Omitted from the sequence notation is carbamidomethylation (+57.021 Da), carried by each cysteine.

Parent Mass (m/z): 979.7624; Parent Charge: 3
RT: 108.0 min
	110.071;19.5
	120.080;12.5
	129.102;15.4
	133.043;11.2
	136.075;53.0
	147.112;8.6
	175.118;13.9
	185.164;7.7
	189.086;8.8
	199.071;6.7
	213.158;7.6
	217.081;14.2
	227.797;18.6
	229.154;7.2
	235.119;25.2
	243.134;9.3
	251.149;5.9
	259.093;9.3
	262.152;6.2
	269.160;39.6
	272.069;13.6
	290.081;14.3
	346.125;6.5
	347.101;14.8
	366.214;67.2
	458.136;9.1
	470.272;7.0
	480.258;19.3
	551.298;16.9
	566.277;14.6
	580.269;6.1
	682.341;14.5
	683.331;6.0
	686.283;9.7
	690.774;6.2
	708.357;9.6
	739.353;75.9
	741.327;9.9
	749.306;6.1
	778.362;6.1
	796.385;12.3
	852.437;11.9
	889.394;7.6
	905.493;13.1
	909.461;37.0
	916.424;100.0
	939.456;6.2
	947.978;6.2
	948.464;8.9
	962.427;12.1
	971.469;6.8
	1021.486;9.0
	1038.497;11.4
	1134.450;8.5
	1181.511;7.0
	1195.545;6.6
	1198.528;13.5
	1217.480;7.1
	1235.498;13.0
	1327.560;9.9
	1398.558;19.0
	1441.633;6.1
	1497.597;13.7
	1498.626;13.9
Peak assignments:
y2 +HL	269.160
y3 +P	366.214
y4 +N	480.258
y5 +A	551.298
y6 +M	682.341
y7 +G	739.353
y8 +I	852.437
y9 +G	909.461
y10 +E	1038.497
y11 +C	1198.528
y12 +E	1327.560
b2 +SE	217.081
b3 +E	346.125
b10	1134.450
b11 +T	1235.498
b12 +Y	1398.558
b13 +V	1497.597
b13++	749.306
y2-H2O	251.149
y10-NH3	1021.486
y11-NH3	1181.511
b2-H2O	199.071
b11-H2O	1217.480
b12-H2O++	690.774
a2	189.086
internal VI-CO	185.164
internal VI	213.158
internal PH	235.119
internal IE	243.134
internal EE	259.093
internal EC-H2O	272.069
internal EC	290.081
internal CEG	347.101
imm H	110.071
imm C(cam)	133.043
imm Y	136.075
Peptide matches:
#1 SEEEEDATKDTYVIECEGIGMANPHL: 99%
Formula: C122H189N31O49S2 | Monoisotopic mass: 2936.2692 Da | Cleavages seen: 17 of 25 | Protein's organism: Mus musculus | Neutral mass: 2936.265 Da

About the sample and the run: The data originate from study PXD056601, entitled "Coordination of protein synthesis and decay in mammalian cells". Material from Mus musculus was analysed. Proteins were subjected to digestion with trypsin. Recorded with HCD fragmentation (instrument: Orbitrap Exploris 480).